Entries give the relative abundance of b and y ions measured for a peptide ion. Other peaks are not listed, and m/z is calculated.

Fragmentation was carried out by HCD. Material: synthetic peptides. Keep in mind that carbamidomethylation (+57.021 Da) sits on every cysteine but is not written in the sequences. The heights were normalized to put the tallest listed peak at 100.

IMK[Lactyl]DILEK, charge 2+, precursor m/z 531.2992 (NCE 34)
[147.1128, 20] "y1"
[245.1318, 10] "b2"
[276.1554, 16] "y2"
[389.2395, 22] "y3"
[409.2369, 3] "y6²⁺"
[445.2479, 7] "b3"
[474.7572, 22] "y7²⁺"
[502.3235, 21] "y4"
[560.2748, 22] "b4"
[617.3505, 36] "y5"
[673.3589, 8] "b5"
[817.4666, 100] "y6"
[948.5070, 85] "y7"

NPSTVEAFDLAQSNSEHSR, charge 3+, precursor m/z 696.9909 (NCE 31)
[175.1190, 39] "y1"
[212.1030, 38] "b2"
[299.1350, 16] "b3"
[399.2099, 29] "y3"
[400.1827, 3] "b4"
[408.6834, 11] "y7²⁺"
[472.7127, 1] "y8²⁺"
[499.2511, 14] "b5"
[508.2312, 13] "y9²⁺"
[564.7733, 16] "y10²⁺"
[615.2845, 30] "y5"
[622.2867, 19] "y11²⁺"
[628.2937, 4] "b6"
[695.8209, 11] "y12²⁺"
[699.3308, 11] "b7"
[729.3275, 19] "y6"
[731.3395, 36] "y13²⁺"
[795.8608, 30] "y14²⁺"
[816.3595, 100] "y7"
[845.3950, 14] "y15²⁺"
[846.3992, 2] "b8"
[895.9188, 5] "y16²⁺"
[914.4108, 2] "b17²⁺"
[939.4348, 1] "y17²⁺"
[944.4180, 54] "y8"
[961.4261, 14] "b9"
[1015.4551, 64] "y9"
[1128.5392, 6] "y10"
[1243.5662, 3] "y11"
[1390.6345, 3] "y12"

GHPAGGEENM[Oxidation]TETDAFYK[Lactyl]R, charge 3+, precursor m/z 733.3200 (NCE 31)
[175.1190, 52] "y1"
[195.0876, 100] "b2"
[239.1139, 3] "b6²⁺"
[269.6528, 4] "y3²⁺"
[303.6352, 1] "b7²⁺"
[343.1870, 10] "y4²⁺"
[363.1775, 11] "b4"
[368.1565, 1] "b8²⁺"
[375.2350, 16] "y2"
[420.1990, 2] "b5"
[425.1779, 5] "b9²⁺"
[477.2205, 6] "b6"
[498.6956, 13] "b10²⁺"
[538.2984, 41] "y3"
[549.2195, 7] "b11²⁺"
[601.7880, 3] "y9²⁺"
[606.2631, 17] "b7"
[613.7408, 2] "b12²⁺"
[675.3057, 1] "y10²⁺"
[685.3668, 41] "y4"
[721.7781, 3] "b14²⁺"
[735.3057, 26] "b8"
[756.4039, 41] "y5"
[796.8485, 1] "y12²⁺"
[849.3486, 19] "b9"
[871.4308, 40] "y6"
[972.4785, 52] "y7"
[996.3840, 1] "b10"
[1002.4362, 4] "y17²⁺"
[1101.5211, 16] "y8"
[1202.5688, 15] "y9"
[1226.4742, 2] "b12"

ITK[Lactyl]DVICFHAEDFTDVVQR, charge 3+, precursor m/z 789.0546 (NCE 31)
[175.1190, 100] "y1"
[208.1312, 3] "b3²⁺"
[215.1390, 60] "b2"
[303.1775, 26] "y2"
[308.6743, 2] "y5²⁺"
[402.2459, 25] "y3"
[490.2458, 1] "y8²⁺"
[501.3144, 61] "y4"
[530.2820, 39] "b4"
[616.3413, 11] "y5"
[629.3505, 16] "b5"
[658.8151, 34] "y11²⁺"
[717.3890, 40] "y6"
[732.3493, 26] "y12²⁺"
[742.4345, 4] "b6"
[864.4574, 27] "y7"
[902.4652, 7] "b7"
[932.9247, 1] "b15²⁺"
[979.4843, 40] "y8"
[982.4589, 2] "b16²⁺"
[1031.9932, 2] "b17²⁺"
[1049.5336, 1] "b8"
[1076.0125, 8] "y17²⁺"
[1096.0225, 5] "b18²⁺"
[1108.5270, 53] "y9"
[1179.5641, 49] "y10"
[1316.6229, 26] "y11"
[1463.6914, 8] "y12"

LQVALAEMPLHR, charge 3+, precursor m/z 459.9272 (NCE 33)
[175.1190, 46] "y1"
[242.1499, 56] "b2"
[261.6610, 16] "y4²⁺"
[312.1779, 16] "y2"
[327.1812, 3] "y5²⁺"
[341.2183, 6] "b3"
[412.2554, 6] "b4"
[425.2619, 13] "y3"
[427.2211, 6] "y7²⁺"
[519.2817, 4] "y9²⁺"
[522.3147, 100] "y4"
[653.3552, 37] "y5"
[782.3978, 40] "y6"
[853.4349, 58] "y7"
[966.5189, 17] "y8"
[1037.5560, 11] "y9"

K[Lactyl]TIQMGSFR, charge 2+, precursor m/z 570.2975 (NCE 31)
[175.1190, 35] "y1"
[302.1711, 48] "b2"
[322.1874, 5] "y2"
[363.1736, 1] "y6²⁺"
[409.2194, 4] "y3"
[415.2551, 13] "b3"
[466.2408, 44] "y4"
[543.3137, 4] "b4"
[597.2814, 51] "y5"
[674.3542, 5] "b5"
[725.3399, 75] "y6"
[731.3756, 1] "b6"
[818.4077, 1] "b7"
[838.4240, 100] "y7"
[939.4717, 52] "y8"

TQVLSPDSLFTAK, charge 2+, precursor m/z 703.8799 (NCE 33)
[147.1128, 12] "y1"
[218.1499, 3] "y2"
[230.1135, 100] "b2"
[319.1976, 7] "y3"
[329.1819, 36] "b3"
[439.7346, 3] "y8²⁺"
[442.2660, 3] "b4"
[466.2660, 15] "y4"
[529.2980, 1] "b5"
[579.3501, 2] "y5"
[666.3821, 8] "y6"
[781.4091, 3] "y7"
[878.4618, 39] "y8"
[965.4938, 40] "y9"
[1078.5779, 34] "y10"
[1177.6464, 29] "y11"

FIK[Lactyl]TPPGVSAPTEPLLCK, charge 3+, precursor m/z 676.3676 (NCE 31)
[147.1128, 85] "y1"
[261.1598, 11] "b2"
[307.1435, 35] "y2"
[315.6858, 4] "y5²⁺"
[407.2289, 21] "b7²⁺"
[430.7310, 10] "y7²⁺"
[456.7631, 8] "b8²⁺"
[461.2758, 64] "b3"
[500.2791, 12] "b9²⁺"
[562.3235, 94] "b4"
[699.3692, 15] "b13²⁺"
[747.8956, 5] "b14²⁺"
[756.4291, 6] "b6"
[813.4505, 100] "b7"
[912.5189, 12] "b8"